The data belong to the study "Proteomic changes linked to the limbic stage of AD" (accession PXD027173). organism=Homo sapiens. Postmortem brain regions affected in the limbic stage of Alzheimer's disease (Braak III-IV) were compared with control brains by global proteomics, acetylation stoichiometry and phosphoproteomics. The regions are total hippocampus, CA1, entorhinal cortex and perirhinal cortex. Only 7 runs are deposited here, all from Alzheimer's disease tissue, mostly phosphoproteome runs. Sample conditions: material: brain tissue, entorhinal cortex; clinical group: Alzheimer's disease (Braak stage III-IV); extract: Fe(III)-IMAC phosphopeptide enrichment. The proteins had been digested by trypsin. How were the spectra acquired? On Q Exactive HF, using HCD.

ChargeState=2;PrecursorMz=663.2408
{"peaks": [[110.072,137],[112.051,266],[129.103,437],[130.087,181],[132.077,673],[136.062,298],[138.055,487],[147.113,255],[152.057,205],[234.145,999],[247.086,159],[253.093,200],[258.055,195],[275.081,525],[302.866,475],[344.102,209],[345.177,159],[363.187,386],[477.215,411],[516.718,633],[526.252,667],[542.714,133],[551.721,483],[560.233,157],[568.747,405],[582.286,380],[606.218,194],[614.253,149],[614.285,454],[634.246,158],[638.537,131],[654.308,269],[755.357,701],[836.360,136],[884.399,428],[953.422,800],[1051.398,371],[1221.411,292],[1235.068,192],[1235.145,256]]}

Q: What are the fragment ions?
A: 129.103 is y1-H2O, 130.087 is y1-NH3, 147.113 is y1, 234.145 is y2, 247.086 is a2, 258.055 is b2-NH3, 275.081 is b2, 344.102 is b3-H3PO4, 345.177 is y3-H2O, 363.187 is y3, 477.215 is y8-H3PO4++, 526.252 is y4, 606.218 is y9++, 614.253 is parent-H3PO4++, 654.308 is y5, 755.357 is y6, 884.399 is y7, 953.422 is y8-H3PO4, 1051.398 is y8

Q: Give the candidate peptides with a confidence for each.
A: {"NC[+57.0215]S[+79.9663]ETQYESK": "almost certain, 99%"}

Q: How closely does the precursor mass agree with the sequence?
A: +2.1 ppm, based on a calculated m/z of 663.2394.

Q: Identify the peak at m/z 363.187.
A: m/z 363.187 = y3; the last 3 residues (ESK), charge 1+.

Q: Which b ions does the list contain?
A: b2.

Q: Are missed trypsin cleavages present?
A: No missed sites.